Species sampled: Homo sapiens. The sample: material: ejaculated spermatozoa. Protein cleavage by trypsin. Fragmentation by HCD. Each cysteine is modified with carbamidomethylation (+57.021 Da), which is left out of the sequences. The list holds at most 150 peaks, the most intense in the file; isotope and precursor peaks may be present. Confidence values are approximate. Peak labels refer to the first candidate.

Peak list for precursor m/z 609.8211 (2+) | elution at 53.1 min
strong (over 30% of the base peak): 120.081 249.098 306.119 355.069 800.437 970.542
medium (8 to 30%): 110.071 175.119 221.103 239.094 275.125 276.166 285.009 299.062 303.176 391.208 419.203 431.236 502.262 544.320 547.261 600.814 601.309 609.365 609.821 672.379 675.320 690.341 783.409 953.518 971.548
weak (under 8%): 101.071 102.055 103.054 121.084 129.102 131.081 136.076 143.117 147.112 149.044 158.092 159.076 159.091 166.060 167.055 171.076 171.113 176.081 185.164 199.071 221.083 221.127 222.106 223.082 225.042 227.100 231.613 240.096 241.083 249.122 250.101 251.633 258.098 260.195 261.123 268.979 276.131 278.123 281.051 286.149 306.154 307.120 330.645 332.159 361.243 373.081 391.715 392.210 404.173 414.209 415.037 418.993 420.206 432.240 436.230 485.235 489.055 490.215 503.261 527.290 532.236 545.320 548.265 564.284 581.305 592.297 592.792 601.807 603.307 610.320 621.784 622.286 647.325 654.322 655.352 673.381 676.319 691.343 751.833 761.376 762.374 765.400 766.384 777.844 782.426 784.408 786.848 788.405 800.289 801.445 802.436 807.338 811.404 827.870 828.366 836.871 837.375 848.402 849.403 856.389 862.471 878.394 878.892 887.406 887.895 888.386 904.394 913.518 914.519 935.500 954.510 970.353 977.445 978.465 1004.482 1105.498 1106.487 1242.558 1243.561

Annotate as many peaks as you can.
- 175.12: y1
- 303.18: y2
- 431.24: y3
- 544.32: y4
- 672.38: y5
- 800.44: y6
- 913.52: y7
- 970.54: y8
- 249.10: b2
- 306.12: b3
- 419.20: b4
- 547.26: b5
- 675.32: b6
- 788.41: b7
- 158.09: y1-NH3
- 286.15: y2-NH3
- 414.21: y3-NH3
- 527.29: y4-NH3
- 655.35: y5-NH3
- 783.41: y6-NH3
- 953.52: y8-NH3
- 221.10: a2
- 278.12: a3
- 391.21: a4
- 647.33: a6
- 600.81: precursor-H2O++
- 601.31: precursor-NH3++
- 609.82: precursor++
- 143.12: internal GL-CO
- 171.11: internal GL
- 436.23: internal HGLQ
- 101.07: Q immonium
- 110.07: H immonium
- 222.11: a2 M+1
- 250.10: b2 M+1
- 307.12: b3 M+1
- 392.21: a4 M+1
- 420.21: b4 M+1
- 432.24: y3 M+1
- 545.32: y4 M+1
- 548.27: b5 M+1
- 601.81: precursor-NH3++ M+1
- 610.32: precursor++ M+1
- 673.38: y5 M+1
- 676.32: b6 M+1
- 784.41: y6-NH3 M+1
- 801.45: y6 M+1
- 914.52: y7 M+1
- 971.55: y8 M+1

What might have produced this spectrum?
(-17.03)-QHGLQQLQQR
Estimated probability: 0.99
Likely also present: HHSQSTEVQAHPYSTTFQESASTPETR/5 at m/z 609.48, with b2 275.13, y2 276.17, b4 490.22, y4 502.26, y5 603.31, y6 690.34, y7 761.38, b7 807.34, b10 1105.50, b11 1242.56